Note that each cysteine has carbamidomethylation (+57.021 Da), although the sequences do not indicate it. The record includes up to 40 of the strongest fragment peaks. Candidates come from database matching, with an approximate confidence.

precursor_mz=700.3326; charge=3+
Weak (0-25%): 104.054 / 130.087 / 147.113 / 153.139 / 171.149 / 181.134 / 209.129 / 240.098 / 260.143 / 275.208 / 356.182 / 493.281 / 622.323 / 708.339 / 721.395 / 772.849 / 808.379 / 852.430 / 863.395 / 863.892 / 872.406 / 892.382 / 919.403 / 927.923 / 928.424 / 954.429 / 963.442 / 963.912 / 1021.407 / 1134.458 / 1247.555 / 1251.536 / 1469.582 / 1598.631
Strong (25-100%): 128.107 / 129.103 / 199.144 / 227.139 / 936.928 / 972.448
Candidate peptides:
* (ac)-LAEQAERYDEMVESMKK | 80%
Matched peaks: a1 (128.107), y1-H2O (129.103), y15^2+ (936.928), a2 (199.144), b2 (227.139), y16^2+ (972.448), b2-H2O (209.129), y14^2+ (872.406), y13^2+ (808.379), y2 (275.208), y14-NH3^2+ (863.892), y4 (493.281), y15-H2O^2+ iso1 (928.424), y1 (147.113), y5 (622.323), y1-NH3 (130.087), imm(M) (104.054), y6 (721.395), y15-H2O^2+ (927.923), internal-MK (260.143), y7 (852.430), b10 (1247.555), b3 (356.182), y16-H2O^2+ (963.442), y14-H2O^2+ (863.395), y11^2+ (708.339)

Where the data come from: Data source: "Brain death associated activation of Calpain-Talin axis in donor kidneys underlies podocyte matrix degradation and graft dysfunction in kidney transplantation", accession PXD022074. The sample under study is from Homo sapiens. Conditions of this sample: run type: fraction series; material: kidney cortex biopsy, pooled; fraction: gel slice 17. Protein cleavage by trypsin. Analysis was carried out on Q Exactive HF.